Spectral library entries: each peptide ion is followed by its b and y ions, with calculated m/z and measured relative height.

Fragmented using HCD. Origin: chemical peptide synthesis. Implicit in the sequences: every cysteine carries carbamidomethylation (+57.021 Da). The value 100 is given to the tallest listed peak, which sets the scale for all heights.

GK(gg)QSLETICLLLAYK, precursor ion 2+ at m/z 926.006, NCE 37
mz 147.113 abund 70.02 [y_1]
mz 300.167 abund 71.00 [b_2]
mz 310.176 abund 100.00 [y_2]
mz 381.213 abund 93.02 [y_3]
mz 428.225 abund 60.01 [b_3]
mz 494.297 abund 93.99 [y_4]
mz 607.381 abund 50.98 [y_5]
mz 628.341 abund 18.01 [b_5]
mz 720.465 abund 24.00 [y_6]
mz 858.432 abund 18.99 [b_7]
mz 880.496 abund 66.02 [y_7]
mz 993.580 abund 36.01 [y_8]
mz 1094.628 abund 39.99 [y_9]
mz 1131.546 abund 16.00 [b_9]
mz 1223.670 abund 46.00 [y_10]
mz 1423.786 abund 31.01 [y_12]
mz 1551.845 abund 15.00 [y_13]

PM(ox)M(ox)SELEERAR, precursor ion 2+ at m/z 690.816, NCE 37
mz 175.119 abund 100.00 [y_1]
mz 245.095 abund 77.93 [b_2]
mz 246.156 abund 30.22 [y_2]
mz 387.217 abund 34.89 [y_6 2+]
mz 402.257 abund 54.64 [y_3]
mz 451.738 abund 10.47 [y_7 2+]
mz 495.254 abund 58.15 [y_8 2+]
mz 531.300 abund 45.34 [y_4]
mz 660.342 abund 13.95 [y_5]
mz 773.426 abund 41.87 [y_6]
mz 902.469 abund 12.79 [y_7]
mz 989.501 abund 15.11 [y_8]

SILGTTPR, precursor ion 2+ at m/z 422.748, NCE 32
mz 175.119 abund 4.00 [y_1]
mz 201.123 abund 34.01 [b_2]
mz 272.172 abund 7.00 [y_2]
mz 373.219 abund 4.00 [y_3]
mz 474.267 abund 10.00 [y_4]
mz 531.289 abund 68.02 [y_5]
mz 644.373 abund 100.00 [y_6]

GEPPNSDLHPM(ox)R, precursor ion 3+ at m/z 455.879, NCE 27
mz 175.119 abund 2.17 [y_1]
mz 187.071 abund 23.91 [b_2]
mz 210.107 abund 4.35 [y_3 2+]
mz 335.179 abund 26.09 [y_5 2+]
mz 381.177 abund 8.70 [b_4]
mz 419.207 abund 39.15 [y_3]
mz 436.208 abund 4.35 [y_7 2+]
mz 493.230 abund 10.87 [y_8 2+]
mz 541.756 abund 71.76 [y_9 2+]
mz 556.266 abund 4.35 [y_4]
mz 590.282 abund 100.00 [y_10 2+]
mz 669.350 abund 4.35 [y_5]
mz 871.409 abund 2.17 [y_7]

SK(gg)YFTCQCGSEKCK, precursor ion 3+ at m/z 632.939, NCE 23
mz 147.113 abund 2.00 [y_1]
mz 307.143 abund 2.00 [y_2]
mz 330.177 abund 15.00 [b_2]
mz 434.686 abund 2.00 [y_7 2+]
mz 435.238 abund 1.00 [y_3]
mz 493.241 abund 7.00 [b_3]
mz 498.716 abund 1.00 [y_8 2+]
mz 578.731 abund 3.00 [y_9 2+]
mz 629.255 abund 14.00 [y_10 2+]
mz 640.309 abund 3.00 [b_4]
mz 651.313 abund 1.00 [y_5]
mz 702.789 abund 23.00 [y_11 2+]
mz 708.334 abund 5.00 [y_6]
mz 741.357 abund 2.00 [b_5]
mz 784.321 abund 100.00 [y_12 2+]
mz 868.365 abund 5.00 [y_7]
mz 875.853 abund 1.00 [b_13 2+]
mz 901.387 abund 2.00 [b_6]
mz 1029.446 abund 2.00 [b_7]

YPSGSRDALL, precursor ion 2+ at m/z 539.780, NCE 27
mz 132.102 abund 13.00 [y_1]
mz 245.186 abund 4.00 [y_2]
mz 261.123 abund 14.00 [b_2]
mz 348.155 abund 3.00 [b_3]
mz 405.177 abund 2.00 [b_4]
mz 417.691 abund 5.00 [b_8 2+]
mz 458.248 abund 100.00 [y_9 2+]
mz 474.233 abund 18.01 [b_9 2+]
mz 674.383 abund 2.00 [y_6]
mz 731.405 abund 12.00 [y_7]
mz 818.437 abund 56.98 [y_8]
mz 834.374 abund 5.00 [b_8]
mz 915.489 abund 21.00 [y_9]
mz 947.458 abund 9.00 [b_9]

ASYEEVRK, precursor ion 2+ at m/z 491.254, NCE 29
mz 147.113 abund 13.00 [y_1]
mz 159.076 abund 24.00 [b_2]
mz 303.214 abund 9.00 [y_2]
mz 322.140 abund 3.00 [b_3]
mz 330.687 abund 5.00 [y_5 2+]
mz 402.282 abund 26.00 [y_3]
mz 412.219 abund 85.99 [y_6 2+]
mz 451.182 abund 2.00 [b_4]
mz 455.735 abund 68.99 [y_7 2+]
mz 531.325 abund 60.99 [y_4]
mz 660.367 abund 100.00 [y_5]
mz 823.431 abund 64.01 [y_6]
mz 835.394 abund 6.00 [b_7]
mz 910.463 abund 20.00 [y_7]

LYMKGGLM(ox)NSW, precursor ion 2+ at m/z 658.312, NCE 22
mz 205.097 abund 66.02 [y_1]
mz 277.155 abund 68.02 [b_2]
mz 292.129 abund 35.01 [y_2]
mz 406.172 abund 12.00 [y_3]
mz 408.195 abund 9.00 [b_3]
mz 455.730 abund 4.00 [b_8 2+]
mz 512.751 abund 18.99 [b_9 2+]
mz 520.239 abund 18.99 [y_9 2+]
mz 536.290 abund 8.00 [b_4]
mz 553.208 abund 11.00 [y_4]
mz 556.267 abund 70.02 [b_10 2+]
mz 601.770 abund 17.00 [y_10 2+]
mz 666.292 abund 4.00 [y_5]
mz 763.417 abund 16.00 [b_7]
mz 780.334 abund 11.00 [y_7]
mz 908.429 abund 27.00 [y_8]
mz 910.453 abund 34.01 [b_8]
mz 1024.495 abund 31.01 [b_9]
mz 1039.470 abund 100.00 [y_9]
mz 1111.527 abund 60.01 [b_10]
mz 1202.533 abund 16.00 [y_10]

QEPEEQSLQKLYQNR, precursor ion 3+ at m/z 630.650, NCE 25
mz 175.119 abund 2.00 [y_1]
mz 258.108 abund 18.99 [b_2]
mz 289.162 abund 1.00 [y_2]
mz 411.235 abund 4.00 [y_6 2+]
mz 417.220 abund 3.00 [y_3]
mz 475.264 abund 1.00 [y_7 2+]
mz 484.204 abund 3.00 [b_4]
mz 531.806 abund 2.00 [y_8 2+]
mz 575.322 abund 7.00 [y_9 2+]
mz 580.284 abund 9.00 [y_4]
mz 599.291 abund 1.00 [b_10 2+]
mz 639.352 abund 10.00 [y_10 2+]
mz 693.368 abund 7.00 [y_5]
mz 703.873 abund 13.00 [y_11 2+]
mz 768.394 abund 8.00 [y_12 2+]
mz 816.921 abund 100.00 [y_13 2+]
mz 821.463 abund 3.00 [y_6]
mz 881.442 abund 2.00 [y_14 2+]
mz 949.521 abund 2.00 [y_7]

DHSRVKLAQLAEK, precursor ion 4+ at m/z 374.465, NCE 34
mz 147.113 abund 100.00 [y_1]
mz 174.100 abund 4.00 [y_3 2+]
mz 230.642 abund 4.00 [y_4 2+]
mz 248.617 abund 5.00 [b_4 2+]
mz 253.093 abund 54.00 [b_2]
mz 276.155 abund 36.01 [y_2]
mz 279.496 abund 1.00 [b_7 3+]
mz 298.151 abund 2.00 [b_5 2+]
mz 303.175 abund 4.00 [b_8 3+]
mz 340.125 abund 3.00 [b_3]
mz 345.861 abund 3.00 [b_9 3+]
mz 347.193 abund 81.01 [y_3]
mz 362.198 abund 18.99 [b_6 2+]
mz 414.922 abund 3.00 [y_11 3+]
mz 418.741 abund 14.00 [b_7 2+]
mz 454.259 abund 14.00 [b_8 2+]
mz 460.277 abund 37.01 [y_4]
mz 518.288 abund 6.00 [b_9 2+]
mz 574.830 abund 3.00 [b_10 2+]
mz 588.335 abund 3.00 [y_5]
mz 595.295 abund 11.00 [b_5]
mz 723.390 abund 6.00 [b_6]
mz 836.474 abund 2.00 [b_7]
mz 907.511 abund 2.00 [b_8]

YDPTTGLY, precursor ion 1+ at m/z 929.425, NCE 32
mz 182.081 abund 30.00 [y_1]
mz 279.098 abund 68.99 [b_2]
mz 295.165 abund 24.00 [y_2]
mz 453.234 abund 22.00 [y_4]
mz 477.198 abund 13.00 [b_4]
mz 578.246 abund 18.99 [b_5]
mz 635.267 abund 38.99 [b_6]
mz 651.335 abund 100.00 [y_6]
mz 748.351 abund 60.01 [b_7]

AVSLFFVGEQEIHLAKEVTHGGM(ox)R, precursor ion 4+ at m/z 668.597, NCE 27
mz 171.113 abund 38.45 [b_2]
mz 175.119 abund 3.85 [y_1]
mz 258.145 abund 30.76 [b_3]
mz 287.132 abund 2.56 [y_5 2+]
mz 371.229 abund 11.54 [b_4]
mz 436.197 abund 3.85 [y_4]
mz 451.235 abund 2.56 [y_12 3+]
mz 488.930 abund 3.85 [y_13 3+]
mz 515.759 abund 3.85 [y_9 2+]
mz 518.297 abund 7.69 [b_5]
mz 531.944 abund 1.28 [y_14 3+]
mz 551.277 abund 5.13 [y_10 2+]
mz 573.256 abund 3.85 [y_5]
mz 574.630 abund 3.85 [y_15 3+]
mz 607.819 abund 3.85 [y_11 2+]
mz 617.644 abund 7.69 [y_16 3+]
mz 636.651 abund 75.63 [y_17 3+]
mz 665.366 abund 2.56 [b_6]
mz 669.674 abund 100.00 [y_18 3+]
mz 674.304 abund 6.41 [y_6]
mz 676.349 abund 8.97 [y_12 2+]
mz 700.377 abund 3.85 [b_19 3+]
mz 718.697 abund 88.48 [y_19 3+]
mz 732.891 abund 6.41 [y_13 2+]
mz 764.434 abund 2.56 [b_7]
mz 767.720 abund 89.75 [y_20 3+]
mz 773.372 abund 1.28 [y_7]
mz 797.412 abund 6.41 [y_14 2+]
mz 805.414 abund 14.10 [y_21 3+]
mz 821.435 abund 5.13 [b_15 2+]
mz 834.425 abund 61.52 [y_22 3+]
mz 861.441 abund 12.82 [y_15 2+]
mz 902.415 abund 3.85 [y_8]
mz 925.963 abund 6.41 [y_16 2+]
mz 954.473 abund 76.90 [y_17 2+]
mz 1004.007 abund 32.06 [y_18 2+]
mz 1077.542 abund 11.54 [y_19 2+]
mz 1078.557 abund 8.97 [b_10]
mz 1151.076 abund 6.41 [y_20 2+]

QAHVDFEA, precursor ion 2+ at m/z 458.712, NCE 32
mz 276.132 abund 25.49 [b_5 2+]
mz 337.162 abund 68.60 [b_3]
mz 436.230 abund 21.57 [b_4]
mz 551.257 abund 100.00 [b_5]
mz 698.326 abund 80.37 [b_6]
mz 827.368 abund 23.54 [b_7]